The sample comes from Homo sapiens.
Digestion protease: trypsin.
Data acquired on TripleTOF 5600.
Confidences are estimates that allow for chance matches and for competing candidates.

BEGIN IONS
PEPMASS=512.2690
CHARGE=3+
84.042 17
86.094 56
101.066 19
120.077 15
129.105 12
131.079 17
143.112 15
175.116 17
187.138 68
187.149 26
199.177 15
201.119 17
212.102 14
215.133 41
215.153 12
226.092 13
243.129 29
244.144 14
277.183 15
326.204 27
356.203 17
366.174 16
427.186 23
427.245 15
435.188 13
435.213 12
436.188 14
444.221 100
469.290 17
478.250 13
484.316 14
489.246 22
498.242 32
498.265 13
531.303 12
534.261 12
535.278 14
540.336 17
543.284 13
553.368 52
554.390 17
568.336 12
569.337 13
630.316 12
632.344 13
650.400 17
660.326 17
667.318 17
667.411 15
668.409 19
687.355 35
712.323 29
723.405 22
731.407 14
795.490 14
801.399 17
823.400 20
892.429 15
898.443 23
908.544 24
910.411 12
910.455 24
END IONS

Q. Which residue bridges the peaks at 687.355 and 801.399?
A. Observed 114.044, residue mass 114.043, matched to asparagine (N).

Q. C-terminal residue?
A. Arginine [R].

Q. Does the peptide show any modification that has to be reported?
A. No reportable modification.

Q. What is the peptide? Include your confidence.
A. IEILAPPNGSVPGDR [90%]

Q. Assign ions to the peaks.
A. 84.04 (E-H2O immonium) | 86.09 (L/I immonium) | 175.12 (y1) | 243.13 (b2) | 366.17 (PPNG internal) | 427.19 (y4-NH3) | 444.22 (y4) | 469.29 (b4) | 489.25 (y10-H2O++) | 498.24 (y10++) | 540.34 (b5) | 543.28 (y5) | 630.32 (y6) | 687.36 (y7) | 801.40 (y8) | 898.44 (y9)

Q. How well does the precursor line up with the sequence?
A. The calculated m/z equals 512.2790; accordingly, the error equals -19.5 ppm.

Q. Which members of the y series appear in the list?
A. y1, y4, y5, y6, y7, y8, y9 and y10.

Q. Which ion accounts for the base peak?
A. That's y4 at m/z 444.221, in other words the last 4 residues (PGDR), charge 1+.

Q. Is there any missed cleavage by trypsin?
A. No missed sites.